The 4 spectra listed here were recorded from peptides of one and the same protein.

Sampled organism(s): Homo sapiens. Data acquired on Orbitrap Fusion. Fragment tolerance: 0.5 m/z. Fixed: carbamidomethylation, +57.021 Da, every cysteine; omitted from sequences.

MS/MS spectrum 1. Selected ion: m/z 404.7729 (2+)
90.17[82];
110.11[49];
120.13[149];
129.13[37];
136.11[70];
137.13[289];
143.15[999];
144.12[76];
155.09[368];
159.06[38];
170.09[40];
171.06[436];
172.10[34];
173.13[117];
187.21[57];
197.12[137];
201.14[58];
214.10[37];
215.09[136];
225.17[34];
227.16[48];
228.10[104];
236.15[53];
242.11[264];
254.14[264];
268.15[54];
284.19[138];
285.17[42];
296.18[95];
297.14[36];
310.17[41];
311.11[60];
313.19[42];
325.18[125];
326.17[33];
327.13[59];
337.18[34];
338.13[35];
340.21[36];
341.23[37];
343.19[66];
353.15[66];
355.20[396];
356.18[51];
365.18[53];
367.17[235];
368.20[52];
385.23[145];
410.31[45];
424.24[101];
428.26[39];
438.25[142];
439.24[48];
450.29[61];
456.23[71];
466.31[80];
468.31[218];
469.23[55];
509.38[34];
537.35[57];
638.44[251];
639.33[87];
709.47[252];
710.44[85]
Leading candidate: VAGILTVK[+8.0142]
How sure: very strong, 99%
Peak annotations:
y1-H2O	137.13
a2	143.15
y1	155.09
b2	171.06
b3	228.10
y2-H2O	236.15
y2	254.14
a4	313.19
y3-H2O	337.18
b4	341.23
y3	355.20
y3 iso1	356.18
y4-H2O	450.29
y4	468.31
y4 iso1	469.23
b6-H2O	537.35
y6	638.44
y6 iso1	639.33
y7	709.47
y7 iso1	710.44

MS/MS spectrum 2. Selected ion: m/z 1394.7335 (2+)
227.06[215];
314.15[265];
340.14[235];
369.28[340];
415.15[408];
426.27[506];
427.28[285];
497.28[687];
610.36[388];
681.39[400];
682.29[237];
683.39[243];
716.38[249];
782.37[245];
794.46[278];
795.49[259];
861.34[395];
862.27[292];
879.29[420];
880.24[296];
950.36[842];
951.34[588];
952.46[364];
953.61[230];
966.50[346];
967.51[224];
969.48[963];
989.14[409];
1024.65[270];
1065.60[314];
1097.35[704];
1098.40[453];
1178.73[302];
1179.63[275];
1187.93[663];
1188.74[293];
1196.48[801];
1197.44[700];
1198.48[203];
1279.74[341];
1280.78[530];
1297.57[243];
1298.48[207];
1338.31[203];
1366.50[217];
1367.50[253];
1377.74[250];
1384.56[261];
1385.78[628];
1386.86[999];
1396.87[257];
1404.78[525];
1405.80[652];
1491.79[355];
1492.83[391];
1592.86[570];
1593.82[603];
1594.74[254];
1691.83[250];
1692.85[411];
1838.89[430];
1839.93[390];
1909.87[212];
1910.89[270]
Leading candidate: NDANPETHAFVTSPEIVTALAIAGTLK[+8.0142]
How sure: very strong, 99%
Peak annotations:
y3	369.28
b4	415.15
y4	426.27
y5	497.28
y6	610.36
y7	681.39
y8	794.46
b8-H2O	861.34
b8	879.29
b8 iso1	880.24
b9	950.36
b9 iso1	951.34
y10	966.50
y10 iso1	967.51
y11	1065.60
b10	1097.35
b10 iso1	1098.40
y12	1178.73
y12 iso1	1179.63
y23 2+	1187.93
b11	1196.48
b11 iso1	1197.44
b12	1297.57
b12 iso1	1298.48
b13-H2O	1366.50
b13-NH3	1367.50
b13	1384.56
p-H2O 2+	1385.78
y14	1404.78
y15	1491.79
y15 iso1	1492.83
y16	1592.86
y16 iso1	1593.82
y17	1691.83
y18	1838.89
y18 iso1	1839.93
y19	1909.87
y19 iso1	1910.89

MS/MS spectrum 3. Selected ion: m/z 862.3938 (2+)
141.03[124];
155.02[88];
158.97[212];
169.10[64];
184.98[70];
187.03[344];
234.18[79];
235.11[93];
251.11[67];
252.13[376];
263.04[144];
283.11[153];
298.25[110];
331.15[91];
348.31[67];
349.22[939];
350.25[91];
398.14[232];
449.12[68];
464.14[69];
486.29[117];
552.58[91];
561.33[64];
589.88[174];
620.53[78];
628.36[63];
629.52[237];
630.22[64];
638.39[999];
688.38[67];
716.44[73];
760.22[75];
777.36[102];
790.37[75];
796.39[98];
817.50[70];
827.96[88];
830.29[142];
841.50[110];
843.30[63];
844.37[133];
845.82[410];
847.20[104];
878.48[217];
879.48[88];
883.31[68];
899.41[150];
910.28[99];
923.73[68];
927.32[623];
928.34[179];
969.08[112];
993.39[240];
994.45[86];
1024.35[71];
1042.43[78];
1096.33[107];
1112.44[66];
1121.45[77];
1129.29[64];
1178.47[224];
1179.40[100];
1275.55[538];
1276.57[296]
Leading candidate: GEFDPGQDTYQHPPK[+8.0142]
How sure: very strong, 99%
Peak annotations:
y1	155.02
a2	158.97
b2-H2O	169.10
b2	187.03
y2-H2O	234.18
y2-NH3	235.11
y2	252.13
y3-H2O	331.15
y3	349.22
y3 iso1	350.25
b4	449.12
y4	486.29
y9 2+	561.33
y10 2+	589.88
y11 2+	638.39
b12 2+	688.38
y6	777.36
y7	878.48
y7 iso1	879.48
y8	993.39
y8 iso1	994.45
y9	1121.45
y10	1178.47
y10 iso1	1179.40
y11	1275.55
y11 iso1	1276.57

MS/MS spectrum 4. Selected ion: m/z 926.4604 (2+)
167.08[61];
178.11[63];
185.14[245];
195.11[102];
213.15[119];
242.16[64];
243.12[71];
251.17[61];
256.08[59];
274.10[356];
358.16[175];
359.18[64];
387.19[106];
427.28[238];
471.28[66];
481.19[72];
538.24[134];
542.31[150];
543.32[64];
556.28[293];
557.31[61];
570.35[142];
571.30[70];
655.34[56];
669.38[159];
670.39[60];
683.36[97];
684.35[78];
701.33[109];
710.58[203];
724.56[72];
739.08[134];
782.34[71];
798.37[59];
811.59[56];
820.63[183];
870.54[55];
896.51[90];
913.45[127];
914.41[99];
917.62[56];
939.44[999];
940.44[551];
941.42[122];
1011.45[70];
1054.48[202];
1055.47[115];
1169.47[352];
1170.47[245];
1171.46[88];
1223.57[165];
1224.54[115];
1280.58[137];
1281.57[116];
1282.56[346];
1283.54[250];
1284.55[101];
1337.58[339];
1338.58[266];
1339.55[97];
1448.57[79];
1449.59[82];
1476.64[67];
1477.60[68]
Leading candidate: IVYGHLDDPASQEIER[+10.0083]
How sure: very strong, 99%
Peak annotations:
y1-H2O	167.08
y1 or a2	185.14
b2-H2O	195.11
b2	213.15
b3-H2O	358.16
y3	427.28
y4-H2O	538.24
a5	542.31
y4	556.28
y4 iso1	557.31
b5	570.35
b5 iso1	571.30
a6	655.34
b6	683.36
y5	684.35
y12-H2O 2+	701.33
y12 2+	710.58
y13 2+	739.08
b7	798.37
y14 2+	820.63
b8	913.45
p-H2O 2+	917.62
y8	939.44
y8 iso1	940.44
y9	1054.48
y9 iso1	1055.47
y10	1169.47
y10 iso1	1170.47
y11	1282.56
y11 iso1	1283.54
y13	1476.64
y13 iso1	1477.60

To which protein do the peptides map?
Aconitate hydratase, mitochondrial (ACO2, Q99798).

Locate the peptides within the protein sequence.
IVYGHLDDPASQEIER (69-84), VAGILTVK (251-258), NDANPETHAFVTSPEIVTALAIAGTLK (480-506), GEFDPGQDTYQHPPK (535-549).

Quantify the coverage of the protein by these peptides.
The sequence coverage is 66 of 780 residues, equal to 8%.